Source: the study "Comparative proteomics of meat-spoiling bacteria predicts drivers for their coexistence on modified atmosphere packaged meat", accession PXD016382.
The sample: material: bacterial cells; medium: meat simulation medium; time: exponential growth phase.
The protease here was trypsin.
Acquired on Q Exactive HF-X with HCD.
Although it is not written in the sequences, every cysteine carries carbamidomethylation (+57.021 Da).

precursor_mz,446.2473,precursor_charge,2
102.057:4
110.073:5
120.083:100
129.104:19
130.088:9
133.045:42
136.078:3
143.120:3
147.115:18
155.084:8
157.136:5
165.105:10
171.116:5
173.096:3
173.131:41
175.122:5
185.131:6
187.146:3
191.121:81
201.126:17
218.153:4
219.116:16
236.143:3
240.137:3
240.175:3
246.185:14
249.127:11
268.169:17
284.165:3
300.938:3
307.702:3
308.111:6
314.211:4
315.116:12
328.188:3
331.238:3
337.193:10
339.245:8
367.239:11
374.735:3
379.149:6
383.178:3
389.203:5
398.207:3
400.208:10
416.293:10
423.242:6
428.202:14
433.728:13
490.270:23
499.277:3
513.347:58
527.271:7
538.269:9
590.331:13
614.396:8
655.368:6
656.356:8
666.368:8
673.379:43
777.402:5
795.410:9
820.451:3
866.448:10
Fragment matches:
147.115	y1 +K
246.185	y2 +V
416.293	y4 +GI
513.347	y5 +P
673.379	y6 +C
337.193	y6(2+)
820.451	y7 +F
219.116	b2 +AF
379.149	b3 +C
129.104	y1-H2O
130.088	y1-NH3
656.356	y6-NH3
191.121	a2
143.120	GI-CO internal
155.084	PG internal
171.116	GI internal
268.169	PGI internal
308.111	FC internal
315.116	CPG internal
367.239	PGIV internal
428.202	CPGI internal
120.083	immonium F
133.045	immonium C(cam)
Rank 1: AFCPGIVK
Est. probability: 0.99
Monoisotopic mass: 890.4684 Da
Mass error: +13.0 ppm
Bond coverage: 6 of 7
Cleavage: one end was not made by the enzyme